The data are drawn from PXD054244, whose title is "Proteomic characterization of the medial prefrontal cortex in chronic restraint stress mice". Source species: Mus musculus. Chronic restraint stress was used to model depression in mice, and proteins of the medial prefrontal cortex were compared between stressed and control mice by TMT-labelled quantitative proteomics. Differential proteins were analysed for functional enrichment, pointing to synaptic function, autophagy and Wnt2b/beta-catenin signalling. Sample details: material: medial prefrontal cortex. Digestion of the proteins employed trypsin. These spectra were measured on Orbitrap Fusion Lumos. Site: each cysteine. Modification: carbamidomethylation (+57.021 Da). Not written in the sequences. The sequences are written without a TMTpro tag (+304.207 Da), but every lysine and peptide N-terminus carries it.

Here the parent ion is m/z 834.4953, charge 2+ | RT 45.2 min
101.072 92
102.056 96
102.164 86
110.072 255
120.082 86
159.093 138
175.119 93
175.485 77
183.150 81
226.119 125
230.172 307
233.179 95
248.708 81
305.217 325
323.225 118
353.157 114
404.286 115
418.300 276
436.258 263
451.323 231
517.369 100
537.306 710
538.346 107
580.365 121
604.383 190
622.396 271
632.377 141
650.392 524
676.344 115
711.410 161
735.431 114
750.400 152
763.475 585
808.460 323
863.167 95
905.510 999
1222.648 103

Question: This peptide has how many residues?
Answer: 9 residues long.

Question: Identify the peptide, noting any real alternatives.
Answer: MTILPPMEK (confident, 99%)

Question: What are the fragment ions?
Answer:
m/z 102.056: imm E
m/z 305.217: cleaved tag
m/z 436.258: b1
m/z 451.323: y1
m/z 537.306: b2
m/z 580.365: y2
m/z 622.396: a3
m/z 632.377: b3-H2O
m/z 650.392: b3
m/z 711.410: y3
m/z 763.475: b4
m/z 808.460: y4
m/z 905.510: y5